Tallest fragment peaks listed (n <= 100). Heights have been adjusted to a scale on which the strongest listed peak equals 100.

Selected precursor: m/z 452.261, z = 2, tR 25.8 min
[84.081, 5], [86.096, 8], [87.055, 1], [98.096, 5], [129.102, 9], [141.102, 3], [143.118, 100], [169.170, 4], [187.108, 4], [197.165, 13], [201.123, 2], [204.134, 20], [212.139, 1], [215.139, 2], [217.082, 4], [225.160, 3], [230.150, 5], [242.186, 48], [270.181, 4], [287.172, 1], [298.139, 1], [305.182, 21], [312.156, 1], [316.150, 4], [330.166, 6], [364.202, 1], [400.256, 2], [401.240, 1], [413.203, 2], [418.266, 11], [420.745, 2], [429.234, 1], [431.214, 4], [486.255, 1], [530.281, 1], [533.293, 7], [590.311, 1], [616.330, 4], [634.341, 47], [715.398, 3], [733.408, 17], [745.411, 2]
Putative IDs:
1. [Carbamidomethyl]-IVESGTLK, about even, 40%
2. other, about even, 60%
Measured neutral mass: 902.507 Da
Fragment annotation: Imm-K-17 at 84.081, Imm-L/I at 86.096, y1-18 at 129.102, a1 at 143.118, y4-17(2+) at 201.123, int(TL) at 215.139, int(ES) at 217.082, a2 at 242.186, b2 at 270.181, int(VES-18) at 298.139, int(VES) at 316.150, y4-18 at 400.256, y4-17 at 401.240, y4 at 418.266, b4 at 486.255, y6-18 at 616.330, y6 at 634.341, y7-18 at 715.398, y7 at 733.408

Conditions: Species of origin: Mus musculus. Experimental condition: material: keratinocytes; genotype: Cre-inducible TurboID-MAP3K1 transgenic. The digest was prepared with trypsin. Measured on Orbitrap Eclipse (HCD).